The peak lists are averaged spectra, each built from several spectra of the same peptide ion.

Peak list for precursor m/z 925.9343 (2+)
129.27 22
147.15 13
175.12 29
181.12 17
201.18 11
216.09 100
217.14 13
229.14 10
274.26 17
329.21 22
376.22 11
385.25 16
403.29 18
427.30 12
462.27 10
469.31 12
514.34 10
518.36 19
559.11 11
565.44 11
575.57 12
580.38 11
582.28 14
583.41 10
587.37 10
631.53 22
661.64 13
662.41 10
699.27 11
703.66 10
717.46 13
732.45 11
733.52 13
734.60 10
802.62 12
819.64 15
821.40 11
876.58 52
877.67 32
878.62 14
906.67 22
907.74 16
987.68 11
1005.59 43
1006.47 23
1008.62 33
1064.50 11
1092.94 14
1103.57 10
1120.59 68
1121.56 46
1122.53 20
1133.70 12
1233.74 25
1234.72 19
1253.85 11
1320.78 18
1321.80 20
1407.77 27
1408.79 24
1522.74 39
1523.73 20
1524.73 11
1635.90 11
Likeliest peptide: SQIDSSIDEGSTLDEVR [near certain]
Modifications: none
Formula: C74H123N21O34
Theoretical neutral mass: 1849.8541 Da
Explained intensity: 60%
Backbone bonds with an ion: 15 of 16
Order not fixed by the main ion series: S1-Q2
Identified fragments: 175.12 y1, 216.09 b2, 274.26 y2, 329.21 b3, 385.25 y3-18, 403.29 y3, 427.30 b4-17, 514.34 b5-17, 518.36 y4, 631.53 y5, 732.45 y6, 819.64 y7, 876.58 y8, 877.67 y8 iso1, 1005.59 y9, 1006.47 y9 iso1, 1103.57 y10-17, 1120.59 y10, 1121.56 y10 iso1, 1233.74 y11, 1234.72 y11 iso1, 1320.78 y12, 1407.77 y13, 1408.79 y13 iso1, 1522.74 y14, 1523.73 y14 iso1, 1635.90 y15

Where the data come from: Taxon: Zea mays. Peptides were fragmented with HCD. Fragments were measured at unit resolution, so match them within 0.5 m/z.